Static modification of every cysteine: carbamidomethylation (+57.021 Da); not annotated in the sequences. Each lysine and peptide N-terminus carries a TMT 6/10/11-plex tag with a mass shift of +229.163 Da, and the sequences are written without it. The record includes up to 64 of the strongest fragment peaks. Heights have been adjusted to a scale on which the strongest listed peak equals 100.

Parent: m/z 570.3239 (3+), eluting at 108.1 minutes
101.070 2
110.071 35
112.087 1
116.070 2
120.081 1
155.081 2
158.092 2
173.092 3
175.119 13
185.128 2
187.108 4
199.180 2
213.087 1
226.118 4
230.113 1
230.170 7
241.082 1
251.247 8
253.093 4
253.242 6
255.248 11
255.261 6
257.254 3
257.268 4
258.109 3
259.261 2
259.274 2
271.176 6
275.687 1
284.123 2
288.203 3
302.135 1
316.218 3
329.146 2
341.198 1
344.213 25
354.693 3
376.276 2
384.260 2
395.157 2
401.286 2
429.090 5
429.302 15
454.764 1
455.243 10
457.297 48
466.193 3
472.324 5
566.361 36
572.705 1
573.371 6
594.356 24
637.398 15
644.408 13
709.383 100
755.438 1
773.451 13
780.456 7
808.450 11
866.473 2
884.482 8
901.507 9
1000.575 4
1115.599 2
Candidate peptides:
  NLHDVQEATALIR (prob. 0.99)
Formula: C71[13C]4H126N21[15N]O23 | Mass error: +1.6 ppm | Intensity explained: 80% | Backbone bonds with an ion: 12 of 12 | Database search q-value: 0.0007 | Precursor neutral mass: 1707.950 Da
Interpreted peaks: imm(Q) = 101.07 | imm(H) = 110.07 | imm(R-NH3) = 112.09 | AT-H2O internal = 155.08 | y1-NH3 = 158.09 | AT internal = 173.09 | y1 = 175.12 | AL internal = 185.13 | QE-CO internal = 230.11 | cleaved tag = 230.17 | HD internal = 253.09 | QE internal = 258.11 | y2-NH3 = 271.18 | EAT-H2O internal = 284.12 | y2 = 288.20 | EAT internal = 302.14 | a1 = 316.22 | QEA internal = 329.15 | b1 = 344.21 | y3-NH3 = 384.26 | y3 = 401.29 | a2 = 429.30 | b2 = 457.30 | y4 = 472.32 | a3 = 566.36 | y5 = 573.37 | b3 = 594.36 | y6 = 644.41 | b4 = 709.38 | y7-H2O = 755.44 | y7 = 773.45 | a5 = 780.46 | b5 = 808.45 | y8-NH3 = 884.48 | y8 = 901.51 | y9 = 1000.58 | y10 = 1115.60

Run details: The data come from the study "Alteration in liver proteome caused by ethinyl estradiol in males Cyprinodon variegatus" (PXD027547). Sample source (organism): Cyprinodon variegatus. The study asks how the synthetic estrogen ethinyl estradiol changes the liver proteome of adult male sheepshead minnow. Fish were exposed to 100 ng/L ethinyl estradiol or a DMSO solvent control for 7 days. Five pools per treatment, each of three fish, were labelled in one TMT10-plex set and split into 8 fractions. Digestion enzyme: trypsin. Spectra from LTQ Orbitrap Elite.